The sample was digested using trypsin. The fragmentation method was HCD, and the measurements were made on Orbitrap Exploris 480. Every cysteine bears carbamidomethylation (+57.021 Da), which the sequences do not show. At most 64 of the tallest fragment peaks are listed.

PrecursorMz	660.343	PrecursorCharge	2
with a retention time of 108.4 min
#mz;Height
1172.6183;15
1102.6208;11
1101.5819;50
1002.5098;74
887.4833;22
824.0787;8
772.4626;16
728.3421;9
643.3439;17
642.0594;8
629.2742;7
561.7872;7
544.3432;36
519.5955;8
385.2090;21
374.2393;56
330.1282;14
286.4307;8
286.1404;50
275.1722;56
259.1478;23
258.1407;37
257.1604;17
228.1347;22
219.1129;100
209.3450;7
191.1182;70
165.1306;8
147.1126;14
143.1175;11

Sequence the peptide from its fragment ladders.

A precursor at m/z 660.343 with charge 2+ means a neutral mass of 1318.671 Da.

Reading the y ions from the C-terminus, with water plus a proton (19.018) as the start:
y1 147.1126: +128.0948 = K
y2 275.1722: +128.0596 = Q
y3 374.2393: +99.0671 = V
y5 544.3432: +170.1039 = a gap (could be A + V, or G + L/I, in either order)
y7 772.4626: +228.1194 = a gap (could be D + L/I, or E + V, in either order)
y8 887.4833: +115.0207 = D
y9 1002.5098: +115.0265 = D
y10 1101.5819: +99.0721 = V
y11 1172.6183: +71.0364 = A
Going from the last y ion to the whole peptide (MH+): 147.06 = F

These singly charged ions give only part of the sequence: FAVDD[gap 228.1194][gap 170.1039]VQK.

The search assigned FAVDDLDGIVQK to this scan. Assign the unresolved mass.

LD accounts for the 228.1194 gap (calc. 228.111).
GI accounts for the 170.1039 gap (calc. 170.106).
Calculated mass 1318.677 Da; observed 1318.671 Da.

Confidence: 0.99
Assigned peaks: y1 = 147.1126; y2 = 275.1722; y3 = 374.2393; y5 = 544.3432; y7 = 772.4626; y8 = 887.4833; y9 = 1002.5098; y10 = 1101.5819; y11 = 1172.6183; b2 = 219.1129; y2-H2O = 257.1604; a2 = 191.1182; int. VQ = 228.1347; int. AVD = 286.1404; int. VDD = 330.1282; int. DGIV = 385.2090